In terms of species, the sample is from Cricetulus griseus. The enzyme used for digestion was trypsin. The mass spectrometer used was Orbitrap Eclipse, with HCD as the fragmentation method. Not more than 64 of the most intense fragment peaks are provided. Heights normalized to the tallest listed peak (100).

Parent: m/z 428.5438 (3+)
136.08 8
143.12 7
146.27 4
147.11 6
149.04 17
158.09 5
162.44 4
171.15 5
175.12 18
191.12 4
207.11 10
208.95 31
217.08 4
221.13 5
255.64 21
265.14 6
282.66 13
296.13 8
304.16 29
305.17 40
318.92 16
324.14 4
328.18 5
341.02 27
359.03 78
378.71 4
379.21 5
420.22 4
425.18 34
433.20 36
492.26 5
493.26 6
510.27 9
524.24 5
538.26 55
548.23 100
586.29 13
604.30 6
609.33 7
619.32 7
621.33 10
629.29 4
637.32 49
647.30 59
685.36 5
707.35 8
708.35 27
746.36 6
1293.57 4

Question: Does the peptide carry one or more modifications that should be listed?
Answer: No modification to report.

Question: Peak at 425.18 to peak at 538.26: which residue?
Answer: Gap of 113.08 observed, consistent with residue mass 113.08 for leucine or isoleucine (L/I).

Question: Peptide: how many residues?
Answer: A total of 11 residues.

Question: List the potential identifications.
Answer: {"TGHEIVVDEER": "99%"}

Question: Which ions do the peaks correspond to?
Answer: 158.09 = y1-NH3; 175.12 = y1; 296.13 = b3; 304.16 = y2; 425.18 = b4; 433.20 = y3; 510.27 = a5; 538.26 = b5; 548.23 = y4; 609.33 = a6; 619.32 = b6-H2O; 629.29 = y5-H2O; 637.32 = b6; 647.30 = y5; 746.36 = y6

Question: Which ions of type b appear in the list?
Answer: b3, b4, b5 and b6.

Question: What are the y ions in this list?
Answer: y1, y2, y3, y4, y5 and y6.

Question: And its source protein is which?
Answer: Large ribosomal subunit protein uL1m (LOC100760353, A0A9J7EZS7), residues 248 to 258 (shared; other genes: 2).